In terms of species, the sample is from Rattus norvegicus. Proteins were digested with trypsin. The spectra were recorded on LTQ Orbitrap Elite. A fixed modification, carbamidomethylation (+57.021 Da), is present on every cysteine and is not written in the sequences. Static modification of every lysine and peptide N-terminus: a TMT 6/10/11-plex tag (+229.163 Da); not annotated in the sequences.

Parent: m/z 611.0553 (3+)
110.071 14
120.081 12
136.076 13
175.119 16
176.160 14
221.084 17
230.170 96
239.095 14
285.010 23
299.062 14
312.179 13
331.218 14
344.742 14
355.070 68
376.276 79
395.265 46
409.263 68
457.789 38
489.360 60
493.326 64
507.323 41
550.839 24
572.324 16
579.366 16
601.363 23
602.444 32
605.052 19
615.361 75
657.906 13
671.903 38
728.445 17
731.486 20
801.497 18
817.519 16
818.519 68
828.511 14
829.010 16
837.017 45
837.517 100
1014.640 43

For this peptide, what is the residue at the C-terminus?
Lysine (K)

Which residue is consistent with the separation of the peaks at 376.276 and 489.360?
The spacing comes out at 113.084. That corresponds to leucine or isoleucine (L/I), residue mass 113.084.

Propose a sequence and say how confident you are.
TKEPVSELLK 0.99

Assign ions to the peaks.
376.28 (y1+), 489.36 (y2+), 602.44 (y3+), 731.49 (y4+), 818.52 (y5+), 1014.64 (y7+), 331.22 (b1+), 344.74 (b2++), 817.52 (b3+), 409.26 (b3++), 457.79 (b4++), 507.32 (b5++), 550.84 (b6++), 615.36 (b7++), 671.90 (b8++), 728.45 (b9++), 801.50 (y5-NH3+), 605.05 (precursor-H2O+++), 230.17 (tag ion)

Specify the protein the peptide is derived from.
Cathepsin D (Ctsd, P24268), residues 63 to 72.

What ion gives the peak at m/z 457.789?
The peak at m/z 457.789 belongs to b4++, i.e. the first 4 residues (TKEP), charge 2+.